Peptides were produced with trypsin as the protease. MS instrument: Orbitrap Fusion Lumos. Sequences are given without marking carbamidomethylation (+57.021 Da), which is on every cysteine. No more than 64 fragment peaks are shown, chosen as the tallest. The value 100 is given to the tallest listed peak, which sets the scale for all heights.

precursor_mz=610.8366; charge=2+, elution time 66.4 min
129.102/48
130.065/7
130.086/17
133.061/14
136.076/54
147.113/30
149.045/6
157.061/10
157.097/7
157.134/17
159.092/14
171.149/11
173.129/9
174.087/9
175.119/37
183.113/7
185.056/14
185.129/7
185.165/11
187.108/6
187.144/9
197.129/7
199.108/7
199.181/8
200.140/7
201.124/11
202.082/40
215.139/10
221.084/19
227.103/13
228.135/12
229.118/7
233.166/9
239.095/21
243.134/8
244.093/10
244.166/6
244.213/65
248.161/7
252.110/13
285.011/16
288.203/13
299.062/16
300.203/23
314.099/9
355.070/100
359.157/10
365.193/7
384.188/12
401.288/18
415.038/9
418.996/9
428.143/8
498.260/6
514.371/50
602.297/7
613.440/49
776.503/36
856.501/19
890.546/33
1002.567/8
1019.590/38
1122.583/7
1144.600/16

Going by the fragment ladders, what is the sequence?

The precursor ion (m/z 610.8366, charge 2+) has a neutral mass of 1219.659 Da.

Reading the y ions from the C-terminus, with water plus a proton (19.018) as the start:
y1 175.119: +156.101 = R
y2 288.203: +113.084 = L/I
y3 401.288: +113.085 = L/I
y4 514.371: +113.083 = L/I
y5 613.440: +99.069 = V
y6 776.503: +163.063 = Y
y7 890.546: +114.043 = N
y8 1019.590: +129.044 = E
Final y -> MH+: 201.08 = a gap that fits N + S (order open)

What the steps support is [201.08 Da]ENYVLLLR; they leave the rest open. Any L could be I.

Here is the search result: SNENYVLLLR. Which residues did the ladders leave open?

The gap of 201.08 is SN, calculated 201.075.
Total: 1219.656 Da calculated, 1219.659 Da from the precursor.

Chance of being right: 99%
Marked peaks:
136.076 Imm-Y
174.087 a2
175.119 y1
185.056 b2-NH3
202.082 b2
288.203 y2
314.099 b3-NH3
401.288 y3
428.143 b4-NH3
514.371 y4
613.440 y5
776.503 y6
890.546 y7
1002.567 y8-NH3
1019.590 y8